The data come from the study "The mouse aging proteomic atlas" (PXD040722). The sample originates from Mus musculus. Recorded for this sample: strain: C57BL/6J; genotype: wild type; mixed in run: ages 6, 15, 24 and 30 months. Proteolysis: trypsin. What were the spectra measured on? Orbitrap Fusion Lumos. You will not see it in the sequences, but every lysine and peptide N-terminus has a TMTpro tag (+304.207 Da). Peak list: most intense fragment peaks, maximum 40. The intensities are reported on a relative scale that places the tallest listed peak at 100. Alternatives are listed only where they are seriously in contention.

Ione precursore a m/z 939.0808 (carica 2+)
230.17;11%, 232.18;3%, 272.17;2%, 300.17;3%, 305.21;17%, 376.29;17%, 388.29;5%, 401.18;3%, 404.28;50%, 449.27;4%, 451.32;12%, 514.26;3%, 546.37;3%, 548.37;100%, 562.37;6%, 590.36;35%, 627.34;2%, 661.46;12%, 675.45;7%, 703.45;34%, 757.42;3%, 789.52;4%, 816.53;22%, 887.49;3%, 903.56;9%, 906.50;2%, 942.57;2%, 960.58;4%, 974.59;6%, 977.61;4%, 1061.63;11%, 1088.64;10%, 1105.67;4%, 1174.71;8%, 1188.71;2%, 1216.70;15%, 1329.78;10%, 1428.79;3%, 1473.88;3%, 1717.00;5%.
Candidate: VWIISGQQLPK
How sure: secure, 99%
Could also be: nothing close
Molecular formula: C76[13C]14H147N17[15N]4O21
Mass error: +2.1 ppm
Explained intensity: 88%
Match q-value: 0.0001
Source protein: 1-phosphatidylinositol 4,5-bisphosphate phosphodiesterase delta-1 (Plcd1, Q8R3B1)
Location: 633-643
Organism: Mus musculus
Neutral mass: 1876.147 Da
Residues the ladder does not order: none
Fragment assignments: [(451.32, "y1+"), (548.37, "y2+"), (661.46, "y3+"), (789.52, "y4+"), (974.59, "y6+"), (1061.63, "y7+"), (1174.71, "y8+"), (1473.88, "y10+"), (404.28, "b1+"), (590.36, "b2+"), (703.45, "b3+"), (816.53, "b4+"), (903.56, "b5+"), (960.58, "b6+"), (1088.64, "b7+"), (1216.70, "b8+"), (1329.78, "b9+"), (942.57, "b6-H2O+"), (376.29, "a1+"), (562.37, "a2+"), (675.45, "a3+"), (1188.71, "a8+"), (272.17, "WI-CO internal"), (300.17, "WI internal"), (401.18, "SGQQ internal"), (305.21, "tag ion")]